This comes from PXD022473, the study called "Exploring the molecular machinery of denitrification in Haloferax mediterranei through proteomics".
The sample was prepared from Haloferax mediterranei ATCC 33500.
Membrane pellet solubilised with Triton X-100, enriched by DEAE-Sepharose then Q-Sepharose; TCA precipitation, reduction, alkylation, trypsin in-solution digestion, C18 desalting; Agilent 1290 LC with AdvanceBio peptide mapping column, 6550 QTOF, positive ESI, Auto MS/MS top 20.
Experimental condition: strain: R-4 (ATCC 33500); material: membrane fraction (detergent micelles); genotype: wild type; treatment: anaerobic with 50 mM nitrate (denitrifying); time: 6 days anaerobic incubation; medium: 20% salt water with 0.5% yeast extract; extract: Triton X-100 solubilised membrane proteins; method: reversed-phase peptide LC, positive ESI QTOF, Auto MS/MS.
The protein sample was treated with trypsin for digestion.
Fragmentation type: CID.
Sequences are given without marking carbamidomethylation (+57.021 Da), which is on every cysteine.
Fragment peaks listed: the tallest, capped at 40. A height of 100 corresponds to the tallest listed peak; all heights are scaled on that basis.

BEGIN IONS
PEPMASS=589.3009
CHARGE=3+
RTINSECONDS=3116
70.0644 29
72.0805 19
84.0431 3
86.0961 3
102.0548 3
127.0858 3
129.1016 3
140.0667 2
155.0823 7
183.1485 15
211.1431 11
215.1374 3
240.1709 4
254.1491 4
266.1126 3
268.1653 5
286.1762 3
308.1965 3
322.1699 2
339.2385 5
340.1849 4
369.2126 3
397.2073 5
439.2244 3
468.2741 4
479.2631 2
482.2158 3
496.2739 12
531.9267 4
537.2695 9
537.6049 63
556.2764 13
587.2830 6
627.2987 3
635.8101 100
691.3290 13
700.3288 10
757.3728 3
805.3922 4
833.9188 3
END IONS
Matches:
- VGPLEPPLSGDHQTYR: 99%
Modified residues: none; Precursor error: +0.8 ppm; Bonds covered: 8 of 15; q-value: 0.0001; From protein: Alpha/beta hydrolase (mhpC, I3R2R5); Taxon: Haloferax mediterranei; Stretches of unproven order: P7-L8, S9-Q13, T14-R16
Peak identities:
70.06 → Imm-P
72.08 → Imm-V
84.04 → Imm-E-H2O
86.10 → Imm-L/I
102.05 → Imm-E
127.09 → internal-GP-CO
129.10 → a2
155.08 → internal-GP
183.15 → internal-PL-CO
211.14 → internal-PL
254.15 → b3
268.17 → internal-GPL
308.20 → internal-PPL
340.18 → internal-PLE
397.21 → internal-GPLE
439.22 → y3
482.22 → y8++
496.27 → b5
537.27 → y14+++
556.28 → y15+++
587.28 → y10++
627.30 → y11-NH3++
635.81 → y11++
691.33 → y12-H2O++
700.33 → y12++
805.39 → y14++
833.92 → y15++